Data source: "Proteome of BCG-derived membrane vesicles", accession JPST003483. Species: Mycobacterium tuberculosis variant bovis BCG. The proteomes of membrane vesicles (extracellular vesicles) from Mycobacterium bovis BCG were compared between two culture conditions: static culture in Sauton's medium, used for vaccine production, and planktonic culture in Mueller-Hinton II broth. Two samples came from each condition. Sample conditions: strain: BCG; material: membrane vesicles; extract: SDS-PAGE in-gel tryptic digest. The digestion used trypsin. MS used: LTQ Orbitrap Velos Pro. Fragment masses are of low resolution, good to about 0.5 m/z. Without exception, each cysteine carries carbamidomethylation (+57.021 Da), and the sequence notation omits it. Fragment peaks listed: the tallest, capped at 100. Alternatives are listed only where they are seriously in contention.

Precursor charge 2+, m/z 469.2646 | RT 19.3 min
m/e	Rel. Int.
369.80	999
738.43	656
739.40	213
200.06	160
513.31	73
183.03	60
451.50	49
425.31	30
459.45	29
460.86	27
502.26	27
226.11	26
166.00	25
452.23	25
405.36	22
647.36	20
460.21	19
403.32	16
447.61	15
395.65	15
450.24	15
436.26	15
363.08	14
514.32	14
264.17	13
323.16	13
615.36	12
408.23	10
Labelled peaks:
513.31 y4
738.43 y6 +PQ
369.80 y6(2+)
200.06 b2 +AQ
425.31 b4 +PQ
183.03 b2-NH3
514.32 y4+i
739.40 y6+i
Best candidate: AQPQPLQR
Match confidence: 90%
Alternatives: -
Modified residues: none
Formula: C40H68N14O12
Monoisotopic mass: 936.5141 Da
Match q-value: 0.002
Organism: Mycobacterium tuberculosis
Order taken from the database: A1-Q2, P3-Q4, P5-R8